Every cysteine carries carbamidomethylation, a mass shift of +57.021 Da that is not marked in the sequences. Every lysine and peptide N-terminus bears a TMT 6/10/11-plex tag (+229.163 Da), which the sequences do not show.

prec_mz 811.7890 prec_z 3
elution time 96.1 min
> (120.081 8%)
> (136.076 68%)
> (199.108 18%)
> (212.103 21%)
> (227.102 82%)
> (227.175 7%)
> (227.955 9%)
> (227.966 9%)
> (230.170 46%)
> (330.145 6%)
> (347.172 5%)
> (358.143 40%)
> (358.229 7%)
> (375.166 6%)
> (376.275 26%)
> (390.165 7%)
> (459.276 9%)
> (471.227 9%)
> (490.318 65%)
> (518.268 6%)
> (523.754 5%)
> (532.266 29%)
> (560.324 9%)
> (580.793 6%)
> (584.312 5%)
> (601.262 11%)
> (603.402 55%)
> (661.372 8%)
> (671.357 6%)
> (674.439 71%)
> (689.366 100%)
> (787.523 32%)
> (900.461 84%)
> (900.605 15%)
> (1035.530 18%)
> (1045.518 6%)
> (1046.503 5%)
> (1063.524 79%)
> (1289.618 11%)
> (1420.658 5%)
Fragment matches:
imm. Y 136.08
internal EP-CO 199.11
internal PN 212.10
internal EP 227.10
internal LL 227.18
cleaved tag 230.17
internal PEM 358.14
b1 358.23
internal PNY 375.17
y1 376.28
internal YPE 390.17
b2 459.28
internal PEML 471.23
y2 490.32
b3 560.32
internal PEMLL 584.31
internal PNYPE 601.26
y3 603.40
a4 661.37
b4-H2O 671.36
y4 674.44
b4 689.37
y5 787.52
b6 900.46
y6 900.61
a7 1035.53
b7-H2O 1045.52
b7-NH3 1046.50
b7 1063.52
b9 1289.62
b10 1420.66
Sequence: QTTEPNYPEMLLIAINK [near certain, 99%]
Mods: only the fixed ones
Molecular formula: C104[13C]8H183N23[15N]2O32S
Mass error: +2.5 ppm
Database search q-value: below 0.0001
Source protein: Myosin-VIIa (ck, Q9V3Z6)
Residues: 2072-2088
Species: Drosophila melanogaster
Measured neutral mass: 2432.345 Da

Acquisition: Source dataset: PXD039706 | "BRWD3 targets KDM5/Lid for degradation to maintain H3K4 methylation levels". The sample was prepared from Drosophila melanogaster. The sample: material: embryos; time: 18-24 h after egg laying; extract: anti-HA immunoprecipitation; mixed conditions: BRWD3-HA IP and Oregon-R control IP, 3 replicates each. The protease here was trypsin. The mass spectrometer used was Orbitrap Fusion, with HCD as the fragmentation method.